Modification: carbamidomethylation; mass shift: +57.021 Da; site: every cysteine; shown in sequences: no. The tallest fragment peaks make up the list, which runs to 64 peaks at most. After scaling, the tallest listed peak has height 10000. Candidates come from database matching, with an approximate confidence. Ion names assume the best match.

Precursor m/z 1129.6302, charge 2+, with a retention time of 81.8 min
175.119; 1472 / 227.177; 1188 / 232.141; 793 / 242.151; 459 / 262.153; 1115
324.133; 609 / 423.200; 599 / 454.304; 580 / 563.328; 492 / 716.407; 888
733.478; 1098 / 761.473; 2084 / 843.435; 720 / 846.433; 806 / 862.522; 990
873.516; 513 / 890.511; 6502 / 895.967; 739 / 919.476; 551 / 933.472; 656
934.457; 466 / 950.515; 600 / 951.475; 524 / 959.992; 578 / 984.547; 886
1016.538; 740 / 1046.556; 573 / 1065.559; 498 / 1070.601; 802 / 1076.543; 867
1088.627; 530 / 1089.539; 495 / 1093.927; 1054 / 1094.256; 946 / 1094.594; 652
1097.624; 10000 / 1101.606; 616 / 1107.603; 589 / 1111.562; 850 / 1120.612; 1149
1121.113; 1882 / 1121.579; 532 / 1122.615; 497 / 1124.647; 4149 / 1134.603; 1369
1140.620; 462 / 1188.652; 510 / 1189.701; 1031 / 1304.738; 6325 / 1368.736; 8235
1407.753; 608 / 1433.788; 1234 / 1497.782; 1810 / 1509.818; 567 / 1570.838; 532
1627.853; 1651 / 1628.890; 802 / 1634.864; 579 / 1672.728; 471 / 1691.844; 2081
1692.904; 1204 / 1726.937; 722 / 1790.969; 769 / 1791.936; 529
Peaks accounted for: 175.119: y1, 227.177: b2, 232.141: y2, 242.151: internal IQ, 324.133: internal GHE, 423.200: internal VGHE, 454.304: internal LIQV, 716.407: y7, 733.478: a7, 761.473: b7, 846.433: y16 2+, 862.522: a8, 890.511: b8, 895.967: y17 2+, 951.475: y18-NH3 2+, 959.992: y18 2+, 1016.538: y19 2+, 1070.601: b10-CH4SO, 1097.624: parent-CH4SO 2+, 1120.612: parent-H2O 2+, 1121.113: parent-NH3 2+, 1124.647: y11, 1134.603: b10, 1304.738: y13-CH4SO, 1368.736: y13, 1433.788: y14-CH4SO, 1497.782: y14, 1570.838: y15-CH4SO, 1627.853: y16-CH4SO, 1691.844: y16, 1726.937: y17-CH4SO
What it could be:
1. LLIQVGHEPM[Oxidation]PPTLGTNVLGR: very high
Mods: oxidation on M10 | Molecular formula: C100H168N28O29S | Calculated monoisotopic mass: 2257.2253 Da | Matched intensity: 74% | Bond coverage: 10 of 20 | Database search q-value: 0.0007 | Organism: Homo sapiens | Measured neutral mass: 2257.246 Da | Order taken from the database: G6-H7, P9-M10, P11-L14, G15-L19

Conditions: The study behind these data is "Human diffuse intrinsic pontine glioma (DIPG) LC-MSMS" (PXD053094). The material is from Homo sapiens. Conditions of this sample: material: anti-Flag immunoprecipitate from whole-cell lysate; extract: Flag affinity pull-down, SDS-PAGE gel bands. Peptides were generated by digestion with trypsin. Acquired on Q Exactive HF with HCD.